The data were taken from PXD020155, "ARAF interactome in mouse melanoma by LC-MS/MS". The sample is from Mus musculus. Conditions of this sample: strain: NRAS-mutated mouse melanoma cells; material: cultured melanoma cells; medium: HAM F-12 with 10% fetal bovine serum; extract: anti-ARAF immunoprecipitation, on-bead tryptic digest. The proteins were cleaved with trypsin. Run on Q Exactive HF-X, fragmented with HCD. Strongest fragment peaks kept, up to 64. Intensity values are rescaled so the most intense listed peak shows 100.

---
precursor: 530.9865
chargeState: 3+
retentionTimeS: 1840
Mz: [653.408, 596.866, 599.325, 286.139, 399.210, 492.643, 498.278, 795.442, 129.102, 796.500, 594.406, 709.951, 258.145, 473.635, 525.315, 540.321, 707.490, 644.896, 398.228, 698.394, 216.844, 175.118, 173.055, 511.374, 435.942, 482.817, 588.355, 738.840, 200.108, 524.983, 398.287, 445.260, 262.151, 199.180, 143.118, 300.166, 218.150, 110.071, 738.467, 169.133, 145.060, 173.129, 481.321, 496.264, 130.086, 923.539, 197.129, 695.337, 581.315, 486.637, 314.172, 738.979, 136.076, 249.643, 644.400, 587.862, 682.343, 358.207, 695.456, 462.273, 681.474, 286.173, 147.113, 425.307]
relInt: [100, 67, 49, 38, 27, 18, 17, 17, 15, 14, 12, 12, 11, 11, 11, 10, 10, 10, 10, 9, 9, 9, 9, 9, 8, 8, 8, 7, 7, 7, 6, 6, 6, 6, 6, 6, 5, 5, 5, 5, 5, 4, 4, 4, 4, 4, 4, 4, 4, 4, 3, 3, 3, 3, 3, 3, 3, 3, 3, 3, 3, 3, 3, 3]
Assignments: y1 +R 175.118, y2 +S 262.151, y3 +H 399.210, y3^2 200.108, y4 +V 498.278, y4^2 249.643, y5 +T 599.325, y5^2 300.166, y6 +V 698.394, y7 +P 795.442, y7^2 398.228, y8 +K 923.539, y8^2 462.273, y9^2 +R 540.321, y11^2 +II 653.408, y11^3 435.942, y12^2 +L 709.951, y12^3 473.635, y13^2 +G 738.467, y13^3 492.643, b2 +DG 173.055, b3 +L 286.139, b7 796.500, y5-18 581.315, y11-18^2 644.400, y11-17^2 644.896, b11-18^2 587.862, b11-17^2 588.355, a2 145.060, a3 258.145, precursor-18^3 524.983, precursor-17^3 525.315, internal PV-28 169.133, internal PV 197.129, internal IRK 398.287, internal RKPV 481.321, internal IIRK 511.374, immonium H 110.071
Best match: DGLIIRKPVTVHSR
Estimated confidence: high
Modifications: none
Molecular formula: C70H123N23O19
Monoisotopic mass: 1589.9366 Da
Protein match: Large ribosomal subunit protein eL19 (Rpl19, P84099)
Location: 47-60
Taxon: Mus musculus
Measured neutral mass: 1589.938 Da